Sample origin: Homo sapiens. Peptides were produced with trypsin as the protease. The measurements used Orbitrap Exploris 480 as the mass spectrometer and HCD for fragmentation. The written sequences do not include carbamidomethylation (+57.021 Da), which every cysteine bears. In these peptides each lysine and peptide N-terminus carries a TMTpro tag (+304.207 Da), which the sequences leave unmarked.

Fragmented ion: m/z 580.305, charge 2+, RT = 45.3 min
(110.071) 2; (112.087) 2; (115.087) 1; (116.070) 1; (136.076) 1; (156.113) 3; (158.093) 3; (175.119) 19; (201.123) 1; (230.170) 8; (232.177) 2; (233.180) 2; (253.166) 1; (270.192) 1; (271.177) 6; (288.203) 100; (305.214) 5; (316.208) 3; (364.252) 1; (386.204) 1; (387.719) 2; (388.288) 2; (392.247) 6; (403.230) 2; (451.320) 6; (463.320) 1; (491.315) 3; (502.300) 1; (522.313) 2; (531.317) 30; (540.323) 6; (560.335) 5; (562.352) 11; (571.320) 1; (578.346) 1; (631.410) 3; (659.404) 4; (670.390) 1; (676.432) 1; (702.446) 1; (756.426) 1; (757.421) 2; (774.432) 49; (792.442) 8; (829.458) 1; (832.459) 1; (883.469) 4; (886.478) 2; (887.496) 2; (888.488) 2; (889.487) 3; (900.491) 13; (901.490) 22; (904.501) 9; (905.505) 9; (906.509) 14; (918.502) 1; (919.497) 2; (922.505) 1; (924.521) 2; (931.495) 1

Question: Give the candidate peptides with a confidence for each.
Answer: SVS[Phospho]VDIR [very strong, 99%]

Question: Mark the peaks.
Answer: y1 +R = 175.119; y2 +I = 288.203; y3 +D = 403.230; y4 +V = 502.300; b1 +S = 392.247; b2 +V = 491.315; y1-17 = 158.093; y2-18 = 270.192; y2-17 = 271.177; y3-17 = 386.204; y5-98 = 571.320; y6-98 = 670.390; b3-98 = 560.335; b4-98 = 659.404; b5-98 = 774.432; a1 = 364.252; a2 = 463.320; p-98^2 = 531.317; immonium R-17 = 112.087; cleaved tag = 305.214

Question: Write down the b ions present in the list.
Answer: b1 and b2.

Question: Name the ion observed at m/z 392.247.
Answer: Identity of m/z 392.247: b1 - the first residue (S), charge 1+.

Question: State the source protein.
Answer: Ankyrin repeat domain-containing protein 11 (ANKRD11, Q6UB99), residues 1790 to 1796.